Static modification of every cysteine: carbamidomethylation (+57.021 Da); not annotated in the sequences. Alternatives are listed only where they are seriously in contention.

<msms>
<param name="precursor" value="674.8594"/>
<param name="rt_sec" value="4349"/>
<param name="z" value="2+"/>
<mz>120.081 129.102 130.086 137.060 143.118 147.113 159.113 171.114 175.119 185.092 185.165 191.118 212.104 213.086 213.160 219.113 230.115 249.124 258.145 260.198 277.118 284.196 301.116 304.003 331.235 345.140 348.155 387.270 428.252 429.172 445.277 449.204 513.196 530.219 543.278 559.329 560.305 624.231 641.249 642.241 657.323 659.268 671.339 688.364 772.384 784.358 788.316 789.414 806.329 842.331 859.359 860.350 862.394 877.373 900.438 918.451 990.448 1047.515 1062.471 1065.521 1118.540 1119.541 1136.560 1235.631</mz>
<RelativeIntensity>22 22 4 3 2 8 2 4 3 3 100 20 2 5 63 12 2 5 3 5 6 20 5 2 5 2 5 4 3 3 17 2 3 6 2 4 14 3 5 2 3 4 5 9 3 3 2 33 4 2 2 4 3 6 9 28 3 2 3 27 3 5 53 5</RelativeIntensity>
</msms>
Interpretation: IVAFETQDNALK
Chance of being right: 0.99
Calculated mass: 1347.7034 Da; Error: +0.6 ppm; Matched intensity: 86%; Bonds covered: 11 of 11; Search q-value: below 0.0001; Protein: FeoA domain protein (HCBAA847_1808, A0AAI8QHR7); Protein positions: 14-25; Organism: Helicobacter cinaedi; Stretches of unproven order: none
Fragment assignments: a2+ at 185.165, b2+ at 213.160, y10+ at 1136.560, b7+ at 789.414, y8+ at 918.451, y9+ at 1065.521, y1-H2O+ at 129.102, F immonium at 120.081, int(AF-CO) at 191.118, b3+ at 284.196, y4+ at 445.277, b5+ at 560.305, int(AF) at 219.113, y8-H2O+ at 900.438, y6+ at 688.364, y1+ at 147.113, int(FE) at 277.118, y6-NH3+ at 671.339, y2+ at 260.198, int(DNA) at 301.116, y3+ at 331.235, y10-NH3+ at 1119.541, y11+ at 1235.631, int(AFE) at 348.155, int(FE-CO) at 249.124, y1-NH3+ at 130.086, int(VA) at 171.114, y10-H2O+ at 1118.540, b7-NH3+ at 772.384, y4-NH3+ at 428.252, int(QDNA) at 429.172, int(TQD) at 345.140, int(VA-CO) at 143.118, y9-H2O+ at 1047.515, int(TQ-H2O) at 212.104, int(TQ) at 230.115, int(AFET) at 449.204, y5-NH3+ at 543.278

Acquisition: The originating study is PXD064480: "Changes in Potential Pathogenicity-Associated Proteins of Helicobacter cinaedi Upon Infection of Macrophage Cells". The sample comes from Helicobacter cinaedi CCUG 18818 = ATCC BAA-847. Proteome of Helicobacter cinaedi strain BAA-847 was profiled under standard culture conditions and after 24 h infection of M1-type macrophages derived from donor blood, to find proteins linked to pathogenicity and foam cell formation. Sample details: strain: ATCC BAA-847. The proteins underwent trypsin digestion. Instrument | Q Exactive HF.